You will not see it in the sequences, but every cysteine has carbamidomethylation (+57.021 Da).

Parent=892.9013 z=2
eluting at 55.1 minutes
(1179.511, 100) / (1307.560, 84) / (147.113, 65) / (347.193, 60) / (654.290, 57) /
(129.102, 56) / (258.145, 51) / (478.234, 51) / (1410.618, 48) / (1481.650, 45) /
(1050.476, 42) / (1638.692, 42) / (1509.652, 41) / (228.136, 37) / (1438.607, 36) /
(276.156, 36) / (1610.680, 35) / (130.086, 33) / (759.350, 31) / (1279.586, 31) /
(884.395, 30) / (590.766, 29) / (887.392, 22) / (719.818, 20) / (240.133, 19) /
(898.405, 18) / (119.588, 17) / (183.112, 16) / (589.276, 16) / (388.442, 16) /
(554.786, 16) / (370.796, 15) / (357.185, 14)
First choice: LNEMRDQYEQMAEK (high)
Elemental formula: C73H117N21O27S2
Precursor error: +0.6 ppm
Bond coverage: 9 of 13
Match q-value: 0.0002
Specificity: one end was not made by the enzyme
Residues whose order the peaks leave open: L1-N2, E3-D6
Ions assigned: 1179.511: b9, 1307.560: b10, 147.113: y1, 347.193: y3, 654.290: b10²⁺, 129.102: y1-H2O, 258.145: y2-H2O, 478.234: y4, 1410.618: y11-H2O, 1481.650: a12, 1050.476: b8, 1638.692: b13, 1509.652: b12, 228.136: b2, 1438.607: b11, 276.156: y2, 130.086: y1-NH3, 759.350: b6, 1279.586: y10-H2O, 884.395: precursor-NH3²⁺, 887.392: b7, 719.818: b11²⁺, 898.405: y7, 589.276: y5-NH3

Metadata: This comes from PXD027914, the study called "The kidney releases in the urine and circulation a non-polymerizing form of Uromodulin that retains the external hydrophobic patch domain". Sample organism: Homo sapiens. Recorded for this sample: material: urine; method: Orbitrap Exploris 480, FAIMS 3 compensation voltages, 180 min gradient. Proteolytic enzyme: trypsin. Method used for fragmentation: HCD.